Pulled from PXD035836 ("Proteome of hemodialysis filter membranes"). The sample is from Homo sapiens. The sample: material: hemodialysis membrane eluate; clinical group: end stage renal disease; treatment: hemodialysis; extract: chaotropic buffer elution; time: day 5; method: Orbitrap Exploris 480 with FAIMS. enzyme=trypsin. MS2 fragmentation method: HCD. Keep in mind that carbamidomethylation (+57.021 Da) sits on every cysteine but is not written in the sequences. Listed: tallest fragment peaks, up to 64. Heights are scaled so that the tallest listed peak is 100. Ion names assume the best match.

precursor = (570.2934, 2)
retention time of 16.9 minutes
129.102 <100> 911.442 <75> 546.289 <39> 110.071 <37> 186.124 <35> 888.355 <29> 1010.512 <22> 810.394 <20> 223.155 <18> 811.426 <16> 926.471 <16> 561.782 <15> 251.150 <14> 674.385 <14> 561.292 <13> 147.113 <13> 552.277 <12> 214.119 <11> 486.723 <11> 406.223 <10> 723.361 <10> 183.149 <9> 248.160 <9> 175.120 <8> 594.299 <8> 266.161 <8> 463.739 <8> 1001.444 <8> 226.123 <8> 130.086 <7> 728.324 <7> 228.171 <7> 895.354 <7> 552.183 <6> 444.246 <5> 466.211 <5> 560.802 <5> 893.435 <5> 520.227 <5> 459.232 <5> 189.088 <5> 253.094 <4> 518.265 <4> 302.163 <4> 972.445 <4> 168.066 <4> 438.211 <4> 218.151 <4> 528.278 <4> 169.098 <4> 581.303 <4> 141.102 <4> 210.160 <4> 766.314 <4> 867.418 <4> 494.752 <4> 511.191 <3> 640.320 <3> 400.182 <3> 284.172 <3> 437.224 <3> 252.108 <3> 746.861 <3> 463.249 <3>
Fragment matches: 147.113 -> y1 | 248.160 -> y2 | 546.289 -> y5 | 674.385 -> y6 | 406.223 -> y7++ | 926.471 -> y8 | 463.739 -> y8++ | 214.119 -> b2 | 594.299 -> b5 | 129.102 -> y1-H2O | 130.086 -> y1-NH3 | 528.278 -> y5-H2O | 186.124 -> a2 | 561.292 -> precursor-H2O++ | 561.782 -> precursor-NH3++ | 400.182 -> int(PSNT) | 110.071 -> H immonium
ID: NVDHKPSNTK
Assignment confidence: 0.99
Mods: none; Calculated mass: 1138.5731 Da; Precursor mass error: -0.7 ppm; Bonds covered: 6 of 9; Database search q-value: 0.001; Measured neutral mass: 1138.572 Da; Cleavage: one end was not made by the enzyme